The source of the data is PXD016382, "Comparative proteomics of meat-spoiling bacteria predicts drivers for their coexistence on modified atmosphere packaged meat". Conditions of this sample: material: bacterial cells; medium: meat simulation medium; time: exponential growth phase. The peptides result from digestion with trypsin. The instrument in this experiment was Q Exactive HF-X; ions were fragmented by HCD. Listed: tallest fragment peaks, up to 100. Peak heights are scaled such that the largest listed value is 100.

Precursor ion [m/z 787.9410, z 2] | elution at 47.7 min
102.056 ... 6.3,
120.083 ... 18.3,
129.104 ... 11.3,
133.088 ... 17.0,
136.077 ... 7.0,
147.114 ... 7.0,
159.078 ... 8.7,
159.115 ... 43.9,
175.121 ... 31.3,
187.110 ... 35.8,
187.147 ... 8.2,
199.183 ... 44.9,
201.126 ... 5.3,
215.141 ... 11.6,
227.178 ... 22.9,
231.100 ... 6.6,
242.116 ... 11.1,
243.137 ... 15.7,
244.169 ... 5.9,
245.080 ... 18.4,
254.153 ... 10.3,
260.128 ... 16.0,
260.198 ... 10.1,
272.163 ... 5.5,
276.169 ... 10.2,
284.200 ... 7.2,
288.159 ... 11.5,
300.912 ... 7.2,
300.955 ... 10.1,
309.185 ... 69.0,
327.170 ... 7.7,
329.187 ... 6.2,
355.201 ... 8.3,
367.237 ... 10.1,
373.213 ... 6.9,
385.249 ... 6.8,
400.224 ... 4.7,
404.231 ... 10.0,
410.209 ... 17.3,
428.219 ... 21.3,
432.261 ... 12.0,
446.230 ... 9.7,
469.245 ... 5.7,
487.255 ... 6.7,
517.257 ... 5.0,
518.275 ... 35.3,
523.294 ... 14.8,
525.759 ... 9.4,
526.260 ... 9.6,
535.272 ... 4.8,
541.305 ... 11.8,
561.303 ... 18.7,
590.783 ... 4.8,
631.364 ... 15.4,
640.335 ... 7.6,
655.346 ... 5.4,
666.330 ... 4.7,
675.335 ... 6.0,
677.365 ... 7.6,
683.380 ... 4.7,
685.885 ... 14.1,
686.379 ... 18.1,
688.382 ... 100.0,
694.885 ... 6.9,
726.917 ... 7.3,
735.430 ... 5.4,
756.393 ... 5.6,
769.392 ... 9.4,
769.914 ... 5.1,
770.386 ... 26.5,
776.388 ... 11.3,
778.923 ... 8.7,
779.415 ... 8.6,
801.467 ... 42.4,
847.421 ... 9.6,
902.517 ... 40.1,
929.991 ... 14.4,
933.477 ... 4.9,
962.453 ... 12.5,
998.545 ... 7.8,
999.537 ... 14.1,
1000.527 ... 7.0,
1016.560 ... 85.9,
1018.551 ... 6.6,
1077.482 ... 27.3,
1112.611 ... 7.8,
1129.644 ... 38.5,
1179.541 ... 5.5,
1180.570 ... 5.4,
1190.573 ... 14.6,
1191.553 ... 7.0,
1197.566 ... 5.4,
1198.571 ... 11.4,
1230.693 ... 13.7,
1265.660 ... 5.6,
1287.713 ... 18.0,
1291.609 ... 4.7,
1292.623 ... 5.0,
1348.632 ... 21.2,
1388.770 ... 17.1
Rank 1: SVTGTLNTLGLNQTR (near certain)
Theoretical neutral mass: 1573.8424 Da
Explained intensity: 53%
Bonds covered: 13 of 14
Organism: Leuconostoc gelidum
Precursor neutral mass: 1573.867 Da
Matched peaks: 159.078 = internal TG, 159.115 = a2, 175.121 = y1, 187.110 = b2, 187.147 = internal TL-CO, 201.126 = internal VT, 215.141 = internal TL, 242.116 = internal TGT-H2O, 254.153 = internal GTL-H2O, 260.128 = internal TGT, 272.163 = internal GTL, 276.169 = y2, 284.200 = internal LGL, 288.159 = b3, 327.170 = b4-H2O, 329.187 = internal TLN, 373.213 = internal TGTL, 385.249 = internal TLGL, 404.231 = y3, 428.219 = b5-H2O, 446.230 = b5, 518.275 = y4, 541.305 = b6-H2O, 631.364 = y5, 655.346 = b7-H2O, 685.885 = y13-H2O^2+, 686.379 = y13-NH3^2+, 688.382 = y6, 694.885 = y13^2+, 756.393 = b8-H2O, 801.467 = y7, 902.517 = y8, 998.545 = y9-H2O, 999.537 = y9-NH3, 1016.560 = y9, 1112.611 = y10-NH3, 1129.644 = y10, 1230.693 = y11, 1287.713 = y12, 1388.770 = y13